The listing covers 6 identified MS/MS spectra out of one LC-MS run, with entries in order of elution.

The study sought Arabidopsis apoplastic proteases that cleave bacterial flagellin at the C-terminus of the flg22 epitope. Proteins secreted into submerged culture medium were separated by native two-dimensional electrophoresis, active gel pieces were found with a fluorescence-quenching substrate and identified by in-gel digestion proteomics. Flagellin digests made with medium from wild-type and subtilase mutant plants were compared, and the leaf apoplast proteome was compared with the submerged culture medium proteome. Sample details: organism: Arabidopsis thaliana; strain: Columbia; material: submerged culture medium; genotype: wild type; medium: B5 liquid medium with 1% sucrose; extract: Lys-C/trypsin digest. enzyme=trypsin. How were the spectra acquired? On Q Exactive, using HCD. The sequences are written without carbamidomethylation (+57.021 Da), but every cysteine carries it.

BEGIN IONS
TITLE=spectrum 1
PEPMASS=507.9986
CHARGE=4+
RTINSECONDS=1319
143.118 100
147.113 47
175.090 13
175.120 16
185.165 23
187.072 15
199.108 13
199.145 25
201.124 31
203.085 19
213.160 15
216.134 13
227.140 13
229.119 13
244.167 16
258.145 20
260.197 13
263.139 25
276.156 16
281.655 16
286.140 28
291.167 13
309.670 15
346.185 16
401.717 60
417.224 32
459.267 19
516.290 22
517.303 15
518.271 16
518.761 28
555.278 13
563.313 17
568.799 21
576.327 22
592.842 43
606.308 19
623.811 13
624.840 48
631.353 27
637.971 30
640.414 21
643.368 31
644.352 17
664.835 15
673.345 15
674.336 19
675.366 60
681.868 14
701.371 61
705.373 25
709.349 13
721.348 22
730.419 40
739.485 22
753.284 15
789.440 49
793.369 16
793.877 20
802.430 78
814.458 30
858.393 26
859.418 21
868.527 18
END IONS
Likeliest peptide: VESKEEVEQLHDSEVGSK (high)
Ion assignments:
y1: 147.113
a2: 201.124
y2-H2O: 216.134
b2: 229.119
y3: 291.167
b5-H2O: 555.278
y6: 606.308
y7: 721.348
y14^2+: 793.369
y14^2+ iso1: 793.877
y8: 858.393
Likely co-fragmented peptide: AMIGQVAGGGR, 2+, precursor 508.77. Ions: y1 175.120, b2 203.085, y4 346.185, y5 417.224, y6 516.290, y7 644.352, y8 701.371, y9 814.458

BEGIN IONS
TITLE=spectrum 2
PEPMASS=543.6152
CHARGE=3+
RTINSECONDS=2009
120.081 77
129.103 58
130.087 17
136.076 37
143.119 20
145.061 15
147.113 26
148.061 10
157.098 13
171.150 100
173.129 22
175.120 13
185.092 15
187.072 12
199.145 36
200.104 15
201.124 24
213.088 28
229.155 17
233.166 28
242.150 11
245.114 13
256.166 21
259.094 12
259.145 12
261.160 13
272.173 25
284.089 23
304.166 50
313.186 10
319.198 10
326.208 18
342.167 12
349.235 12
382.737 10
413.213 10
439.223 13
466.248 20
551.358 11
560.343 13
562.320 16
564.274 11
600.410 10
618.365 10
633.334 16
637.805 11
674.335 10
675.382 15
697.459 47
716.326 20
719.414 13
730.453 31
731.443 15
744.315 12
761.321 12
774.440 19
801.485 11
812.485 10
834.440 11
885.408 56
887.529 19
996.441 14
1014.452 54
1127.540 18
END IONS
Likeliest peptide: VVGVFLEGGTQEEHK (very high)
Ion assignments:
Imm-F: 120.081
y1-H2O: 129.103
y1-NH3: 130.087
y1: 147.113
a2: 171.150
b2: 199.145
b3: 256.166
internal GVF: 304.166
y3: 413.213
y10^2+: 564.274
y11^2+: 637.805
y8: 885.408
y9-H2O: 996.441
y9: 1014.452
y10: 1127.540

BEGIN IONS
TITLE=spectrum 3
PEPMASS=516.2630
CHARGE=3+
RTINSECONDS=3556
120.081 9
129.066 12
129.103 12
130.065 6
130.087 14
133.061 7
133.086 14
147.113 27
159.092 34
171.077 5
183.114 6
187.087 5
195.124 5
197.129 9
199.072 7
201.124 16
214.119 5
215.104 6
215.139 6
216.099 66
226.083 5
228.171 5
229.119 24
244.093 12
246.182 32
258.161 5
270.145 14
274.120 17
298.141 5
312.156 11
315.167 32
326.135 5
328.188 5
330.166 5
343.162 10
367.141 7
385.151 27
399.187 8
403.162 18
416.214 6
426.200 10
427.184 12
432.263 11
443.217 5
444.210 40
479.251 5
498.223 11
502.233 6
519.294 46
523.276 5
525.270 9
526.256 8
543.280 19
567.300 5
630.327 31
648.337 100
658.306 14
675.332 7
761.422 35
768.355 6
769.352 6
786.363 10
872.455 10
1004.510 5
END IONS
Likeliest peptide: TNVEVDQIESWVK (very high)
Ion assignments:
y1-H2O: 129.103
y1-NH3: 130.087
y1: 147.113
Imm-W: 159.092
b2-NH3: 199.072
internal VE-CO: 201.124
internal NV: 214.119
internal VD: 215.104
b2: 216.099
y2-H2O: 228.171
internal VE: 229.119
internal DQ: 244.093
y2: 246.182
internal SW: 274.120
b3-NH3: 298.141
internal IES-H2O: 312.156
b3: 315.167
internal VEV: 328.188
internal IES: 330.166
internal NVE: 343.162
internal ESW-H2O: 385.151
internal ESW: 403.162
a4: 416.214
b4-H2O: 426.200
b4-NH3: 427.184
y3: 432.263
internal VEVD: 443.217
b4: 444.210
internal ESWV: 502.233
y4: 519.294
b5-H2O: 525.270
b5-NH3: 526.256
b5: 543.280
y5-H2O: 630.327
y5: 648.337
b6: 658.306
y6: 761.422
b7-H2O: 768.355
b7: 786.363
y7-NH3: 872.455
y8: 1004.510

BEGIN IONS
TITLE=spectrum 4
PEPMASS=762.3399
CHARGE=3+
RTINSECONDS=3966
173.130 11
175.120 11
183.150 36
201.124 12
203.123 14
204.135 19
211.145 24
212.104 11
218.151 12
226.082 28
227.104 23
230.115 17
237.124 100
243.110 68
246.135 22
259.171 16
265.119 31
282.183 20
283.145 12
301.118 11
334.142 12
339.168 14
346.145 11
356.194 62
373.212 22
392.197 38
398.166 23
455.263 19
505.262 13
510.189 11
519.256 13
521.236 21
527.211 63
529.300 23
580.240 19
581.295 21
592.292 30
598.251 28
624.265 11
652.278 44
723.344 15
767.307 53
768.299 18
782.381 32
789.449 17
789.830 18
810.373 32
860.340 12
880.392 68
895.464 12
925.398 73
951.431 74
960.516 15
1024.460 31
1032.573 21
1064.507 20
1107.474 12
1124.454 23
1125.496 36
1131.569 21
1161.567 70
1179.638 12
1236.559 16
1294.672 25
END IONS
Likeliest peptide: TYFDAPEGNEPLALDMEGMGK (very high)
Ion assignments:
internal PL-CO: 183.150
y2: 204.135
internal PL: 211.145
internal PE: 227.104
a2: 237.124
b2: 265.119
internal PLA: 282.183
internal FDA: 334.142
y4: 392.197
internal PEGN: 398.166
y5: 521.236
b4: 527.211
b5-H2O: 580.240
y11^2+: 581.295
b5: 598.251
internal PEGNEP: 624.265
y6: 652.278
y7: 767.307
y8: 880.392
y9: 951.431
y10: 1064.507
b10: 1124.454
y11: 1161.567
Likely co-fragmented peptide: NQLVSLFTQQTVDSMSSAEAK, 3+, precursor 762.04. Ions: y2 218.151, b2 243.110, b3 356.194, b4 455.263, y5 505.262, y6 592.292, y9 925.398, y10 1024.460

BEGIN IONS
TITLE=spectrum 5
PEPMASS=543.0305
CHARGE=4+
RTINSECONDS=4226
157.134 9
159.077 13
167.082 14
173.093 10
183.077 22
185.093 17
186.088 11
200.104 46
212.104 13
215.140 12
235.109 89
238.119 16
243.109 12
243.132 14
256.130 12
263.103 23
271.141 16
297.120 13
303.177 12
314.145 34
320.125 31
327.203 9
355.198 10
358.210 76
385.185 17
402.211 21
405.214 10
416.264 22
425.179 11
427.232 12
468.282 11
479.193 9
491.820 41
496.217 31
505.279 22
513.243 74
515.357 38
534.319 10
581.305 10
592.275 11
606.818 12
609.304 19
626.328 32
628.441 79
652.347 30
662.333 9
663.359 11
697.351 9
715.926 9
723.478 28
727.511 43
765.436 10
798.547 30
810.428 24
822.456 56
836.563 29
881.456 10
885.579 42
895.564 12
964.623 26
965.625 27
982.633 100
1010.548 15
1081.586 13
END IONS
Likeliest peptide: GAETALTALEMASLFEHHLK (high)
Ion assignments:
y4: 534.319
y10^2+: 606.818
b7-H2O: 626.328
y11-H2O^2+: 662.333
y5: 663.359
b8-H2O: 697.351
y6: 810.428
y8: 1010.548
y9: 1081.586

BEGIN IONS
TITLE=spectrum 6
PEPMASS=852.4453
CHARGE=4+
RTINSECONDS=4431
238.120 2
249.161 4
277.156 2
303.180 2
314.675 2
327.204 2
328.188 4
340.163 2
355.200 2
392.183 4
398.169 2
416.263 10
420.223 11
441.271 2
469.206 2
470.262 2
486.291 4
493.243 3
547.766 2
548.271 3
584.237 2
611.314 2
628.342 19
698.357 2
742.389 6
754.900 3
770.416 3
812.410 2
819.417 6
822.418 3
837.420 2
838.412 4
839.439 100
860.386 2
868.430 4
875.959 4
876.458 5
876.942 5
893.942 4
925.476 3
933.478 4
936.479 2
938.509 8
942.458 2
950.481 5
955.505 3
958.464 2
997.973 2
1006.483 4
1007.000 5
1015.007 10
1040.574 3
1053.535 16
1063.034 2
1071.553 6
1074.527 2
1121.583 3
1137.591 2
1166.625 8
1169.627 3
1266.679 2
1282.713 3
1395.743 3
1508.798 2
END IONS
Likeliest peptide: LYDPNQETLNALRGSNIELVLDVPNPDLQR (very high)
Ion assignments:
a2: 249.161
b2: 277.156
y2: 303.180
y5^2+: 314.675
internal VLD: 328.188
internal PNQ: 340.163
b3: 392.183
y3: 416.263
y7^2+: 420.223
internal LVLD: 441.271
internal PNQE: 469.206
internal NIEL: 470.262
y5-NH3: 611.314
y5: 628.342
y6: 742.389
y7-NH3: 822.418
y7: 839.439
b7: 860.386
b16^2+: 893.942
y8: 938.509
b17^2+: 950.481
b18-NH3^2+: 1006.483
b18^2+: 1015.007
y9: 1053.535
b19-NH3^2+: 1063.034
b19^2+: 1071.553
b9: 1074.527
y10: 1166.625